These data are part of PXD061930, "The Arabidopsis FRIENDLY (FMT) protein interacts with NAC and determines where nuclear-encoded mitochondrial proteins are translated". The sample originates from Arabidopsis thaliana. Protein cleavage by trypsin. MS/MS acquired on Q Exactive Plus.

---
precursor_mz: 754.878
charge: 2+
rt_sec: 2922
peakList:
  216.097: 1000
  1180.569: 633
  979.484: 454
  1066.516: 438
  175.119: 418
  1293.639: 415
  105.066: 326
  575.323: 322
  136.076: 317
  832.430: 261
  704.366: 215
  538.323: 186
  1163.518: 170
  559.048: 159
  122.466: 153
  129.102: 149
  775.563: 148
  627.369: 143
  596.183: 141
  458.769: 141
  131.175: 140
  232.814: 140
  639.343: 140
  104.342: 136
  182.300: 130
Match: SQLNSFQEASGGKR
Estimated probability: 99%
Modified residues: none | Formula: C62H101N21O23 | Backbone bonds with an ion: 8 of 13 | Observed mass: 1507.741 Da | Stretches of unproven order: S1-Q2, A9-K13
Annotation:
y1	175.12
b2	216.10
y6	575.32
y7	704.37
y8	832.43
y9	979.48
y10	1066.52
y11	1180.57
y12	1293.64